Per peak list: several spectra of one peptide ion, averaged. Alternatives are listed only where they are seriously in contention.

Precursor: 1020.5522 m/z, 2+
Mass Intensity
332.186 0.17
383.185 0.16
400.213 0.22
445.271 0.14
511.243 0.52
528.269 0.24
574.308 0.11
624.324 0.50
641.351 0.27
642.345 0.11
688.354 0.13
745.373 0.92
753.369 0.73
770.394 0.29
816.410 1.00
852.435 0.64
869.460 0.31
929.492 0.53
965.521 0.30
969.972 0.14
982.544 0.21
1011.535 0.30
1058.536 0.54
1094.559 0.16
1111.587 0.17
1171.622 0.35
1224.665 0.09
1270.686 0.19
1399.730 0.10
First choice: QSALQLEVLEIAGNEINAK
Assignment confidence: 0.99
Chemical formula: C88H150N24O31 | Monoisotopic mass: 2039.0899 Da | Matched intensity: 99% | Order not fixed by the main ion series: Q1-L4, N17-K19
Ions assigned:
m/z 332.186: y3
m/z 445.271: y4
m/z 574.308: y5
m/z 688.354: y6
m/z 745.373: y7
m/z 816.410: y8
m/z 929.492: y9
m/z 1058.536: y10
m/z 1171.622: y11
m/z 1270.686: y12
m/z 1399.730: y13
m/z 400.213: b4
m/z 528.269: b5
m/z 641.351: b6
m/z 770.394: b7
m/z 869.460: b8
m/z 982.544: b9
m/z 1111.587: b10
m/z 1224.665: b11
m/z 383.185: b4-NH3
m/z 511.243: b5-NH3
m/z 624.324: b6-NH3
m/z 753.369: b7-NH3
m/z 852.435: b8-NH3
m/z 965.521: b9-NH3
m/z 1094.559: b10-NH3
m/z 1011.535: precursor-H2O²⁺
m/z 642.345: b6+i

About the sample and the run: Sample: Zea mays. Fragmented by CID.